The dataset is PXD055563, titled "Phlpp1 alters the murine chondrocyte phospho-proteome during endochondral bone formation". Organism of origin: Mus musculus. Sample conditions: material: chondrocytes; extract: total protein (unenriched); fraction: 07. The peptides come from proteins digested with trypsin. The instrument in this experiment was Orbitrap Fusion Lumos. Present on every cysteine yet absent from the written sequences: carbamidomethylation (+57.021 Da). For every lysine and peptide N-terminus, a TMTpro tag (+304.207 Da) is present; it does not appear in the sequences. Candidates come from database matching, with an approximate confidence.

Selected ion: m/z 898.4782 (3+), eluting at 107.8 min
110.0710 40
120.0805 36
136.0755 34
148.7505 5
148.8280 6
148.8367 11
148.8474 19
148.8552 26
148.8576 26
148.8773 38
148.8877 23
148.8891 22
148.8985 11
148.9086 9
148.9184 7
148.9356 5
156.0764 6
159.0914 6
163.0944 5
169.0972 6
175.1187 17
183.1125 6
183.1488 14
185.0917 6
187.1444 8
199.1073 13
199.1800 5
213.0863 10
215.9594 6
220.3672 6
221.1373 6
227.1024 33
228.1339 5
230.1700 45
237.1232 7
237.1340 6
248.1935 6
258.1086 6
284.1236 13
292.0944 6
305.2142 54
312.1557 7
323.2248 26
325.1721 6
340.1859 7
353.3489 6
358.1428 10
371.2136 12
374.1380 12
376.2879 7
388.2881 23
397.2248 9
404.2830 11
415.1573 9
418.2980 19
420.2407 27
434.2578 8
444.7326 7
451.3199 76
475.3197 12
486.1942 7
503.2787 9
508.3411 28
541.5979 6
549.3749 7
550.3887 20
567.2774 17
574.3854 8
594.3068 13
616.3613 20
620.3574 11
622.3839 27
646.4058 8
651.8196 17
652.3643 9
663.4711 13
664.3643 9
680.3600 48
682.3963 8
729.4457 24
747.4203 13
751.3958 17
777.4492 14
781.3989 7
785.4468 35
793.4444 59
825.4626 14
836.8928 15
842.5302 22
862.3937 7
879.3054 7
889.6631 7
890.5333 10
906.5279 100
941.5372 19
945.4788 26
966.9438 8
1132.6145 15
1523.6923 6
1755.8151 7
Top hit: DM(ox)IILPEM(ox)VGSMVGVYNGK
Reliability: 0.55
Other candidates: DM(ox)IILPEMVGSM(ox)VGVYNGK [0.45]
Positional isomers that this scan does not fully resolve.
From protein: Small ribosomal subunit protein uS19 (Rps15, P62843)
Position in protein: 82-100
Organism: Mus musculus
Neutral mass: 2692.413 Da
Marked peaks, assuming the first:
136.0755 imm(Y)
305.2142 intact tag
340.1859 internal LPE
374.1380 internal PEM(ox)
420.2407 b1
451.3199 y1
503.2787 b2-CH4SO
508.3411 y2
567.2774 b2
616.3613 b3-CH4SO
622.3839 y3
652.3643 a3
680.3600 b3
729.4457 b4-CH4SO
781.3989 y12 2+
785.4468 y4
793.4444 b4
842.5302 b5-CH4SO
906.5279 b5
941.5372 y6
1132.6145 b7